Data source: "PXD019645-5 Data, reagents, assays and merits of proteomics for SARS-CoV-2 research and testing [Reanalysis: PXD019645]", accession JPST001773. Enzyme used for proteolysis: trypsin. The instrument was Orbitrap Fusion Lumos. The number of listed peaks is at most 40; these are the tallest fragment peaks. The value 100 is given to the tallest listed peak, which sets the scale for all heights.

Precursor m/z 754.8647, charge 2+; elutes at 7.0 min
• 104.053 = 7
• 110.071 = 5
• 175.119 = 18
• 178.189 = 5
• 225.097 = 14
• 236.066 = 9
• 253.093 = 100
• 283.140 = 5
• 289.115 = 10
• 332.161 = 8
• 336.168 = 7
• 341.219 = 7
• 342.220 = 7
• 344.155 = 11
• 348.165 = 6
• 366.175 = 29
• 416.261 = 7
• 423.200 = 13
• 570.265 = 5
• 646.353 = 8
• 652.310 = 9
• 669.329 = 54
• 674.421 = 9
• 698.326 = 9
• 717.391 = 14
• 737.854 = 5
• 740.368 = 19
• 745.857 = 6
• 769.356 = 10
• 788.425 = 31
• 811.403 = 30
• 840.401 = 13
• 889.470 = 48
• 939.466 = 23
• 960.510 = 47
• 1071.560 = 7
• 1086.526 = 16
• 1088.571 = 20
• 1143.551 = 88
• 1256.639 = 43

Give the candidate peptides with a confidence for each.
DHLGFQAAPGPQDR
Confidence: 99%
Not ruled out: nothing close

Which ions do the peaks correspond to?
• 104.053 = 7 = ?
• 110.071 = 5 = immonium H
• 175.119 = 18 = y1
• 178.189 = 5 = ?
• 225.097 = 14 = a2
• 236.066 = 9 = ?
• 253.093 = 100 = b2
• 283.140 = 5 = GPQ internal
• 289.115 = 10 = ?
• 332.161 = 8 = ?
• 336.168 = 7 = ?
• 341.219 = 7 = ?
• 342.220 = 7 = ?
• 344.155 = 11 = ?
• 348.165 = 6 = b3-H2O
• 366.175 = 29 = b3
• 416.261 = 7 = ?
• 423.200 = 13 = b4
• 570.265 = 5 = b5
• 646.353 = 8 = ?
• 652.310 = 9 = y6-NH3
• 669.329 = 54 = y6
• 674.421 = 9 = ?
• 698.326 = 9 = b6
• 717.391 = 14 = ?
• 737.854 = 5 = ?
• 740.368 = 19 = y7
• 745.857 = 6 = parent-H2O++
• 769.356 = 10 = b7
• 788.425 = 31 = ?
• 811.403 = 30 = y8
• 840.401 = 13 = b8
• 889.470 = 48 = ?
• 939.466 = 23 = y9
• 960.510 = 47 = ?
• 1071.560 = 7 = ?
• 1086.526 = 16 = y10
• 1088.571 = 20 = ?
• 1143.551 = 88 = y11
• 1256.639 = 43 = y12

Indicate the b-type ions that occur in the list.
b2, b3, b4, b5, b6, b7 and b8.

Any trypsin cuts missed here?
No missed sites.

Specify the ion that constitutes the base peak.
The identity of the m/z 253.093 peak is b2: the first 2 residues (DH), charge 1+.

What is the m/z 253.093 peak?
The annotation at m/z 253.093 is b2, which stands for the first 2 residues (DH), charge 1+.